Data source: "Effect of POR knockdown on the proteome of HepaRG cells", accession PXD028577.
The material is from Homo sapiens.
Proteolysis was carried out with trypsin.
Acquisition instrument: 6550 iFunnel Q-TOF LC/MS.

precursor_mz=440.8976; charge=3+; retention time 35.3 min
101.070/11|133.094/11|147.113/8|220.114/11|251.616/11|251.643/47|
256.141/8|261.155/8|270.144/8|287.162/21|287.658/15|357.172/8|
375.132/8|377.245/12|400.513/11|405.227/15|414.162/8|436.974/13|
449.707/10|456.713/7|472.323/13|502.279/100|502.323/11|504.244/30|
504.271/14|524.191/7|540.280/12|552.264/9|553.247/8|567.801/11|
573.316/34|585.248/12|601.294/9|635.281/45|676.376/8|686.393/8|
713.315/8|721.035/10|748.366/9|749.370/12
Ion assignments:
405.227 → y3 +VMR
502.279 → y4 +P
251.643 → y4++
573.316 → y5 +A
287.162 → y5++
686.393 → y6 +I
261.155 → b2 +FL
504.244 → b4 +NE
635.281 → b5 +M
748.366 → b6 +I
375.132 → internal-NEM
First choice: FLNEMIAPVMR (confidence 0.99)
Modifications: none
Calculated monoisotopic mass: 1319.6730 Da
Precursor mass error: -1.5 ppm
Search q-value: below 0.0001
Protein match: Prenylcysteine oxidase 1 (PCYOX1, Q9UHG3)
Residues: 212-222
Species: Homo sapiens
Observed mass: 1319.671 Da